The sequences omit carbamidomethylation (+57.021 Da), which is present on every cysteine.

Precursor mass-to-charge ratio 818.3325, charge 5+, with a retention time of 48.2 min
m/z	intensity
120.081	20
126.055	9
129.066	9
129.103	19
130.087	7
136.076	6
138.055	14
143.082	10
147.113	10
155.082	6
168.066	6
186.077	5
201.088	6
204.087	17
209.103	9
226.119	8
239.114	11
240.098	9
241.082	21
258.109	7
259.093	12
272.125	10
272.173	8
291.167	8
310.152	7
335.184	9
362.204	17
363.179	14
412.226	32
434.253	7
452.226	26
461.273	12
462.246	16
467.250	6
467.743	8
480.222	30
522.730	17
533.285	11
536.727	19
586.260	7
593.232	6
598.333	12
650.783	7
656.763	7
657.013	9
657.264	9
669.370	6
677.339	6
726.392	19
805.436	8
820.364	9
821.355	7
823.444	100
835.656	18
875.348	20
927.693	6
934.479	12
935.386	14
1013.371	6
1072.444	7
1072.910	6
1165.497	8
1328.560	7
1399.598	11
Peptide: AAEAHPQDDHVEEECFHDCSAS[+79.9663]FEEEQPGAHVAGSK
Reliability: tentative, 45%
Runners-up: AAEAHPQDDHVEEECFHDCS[+79.9663]ASFEEEQPGAHVAGSK, tentative, 45%
Too few site-determining ions to place the modification firmly.
From protein: Tetratricopeptide repeat protein 1 (Ttc1, Q91Z38) | Position in protein: 48-83 | Taxon: Mus musculus
Ion assignments (top candidate): {"Imm-F": 120.081, "int. GA": 129.066, "y1-H2O": 129.103, "y1-NH3": 130.087, "b2": 143.082, "y1": 147.113, "int. PG": 155.082, "int. AE": 201.088, "int. AH": 209.103, "int. PQ": 226.119, "int. EQ-H2O": 240.098, "int. EE-H2O": 241.082, "int. EQ": 258.109, "int. EE": 259.093, "b3": 272.125, "y3": 291.167, "y4": 362.204, "int. HPQ": 363.179, "y9++": 412.226, "a5": 452.226, "y5": 461.273, "int. PGAHV": 462.246, "y10-H2O++": 467.250, "y10-NH3++": 467.743, "b5": 480.222, "int. PGAHVA": 533.285, "b10++": 536.727, "b11++": 586.260, "int. PQDDH": 593.232, "y6": 598.333, "b12++": 650.783, "y7": 669.370, "y8": 726.392, "y9-H2O": 805.436, "b8": 820.364, "y9": 823.444, "y10-NH3": 934.479, "b9": 935.386, "b10": 1072.444}

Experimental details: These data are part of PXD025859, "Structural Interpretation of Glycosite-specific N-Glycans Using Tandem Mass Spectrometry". The enzyme used for digestion was trypsin. Fragmentation: HCD; instrument: Orbitrap Fusion Lumos.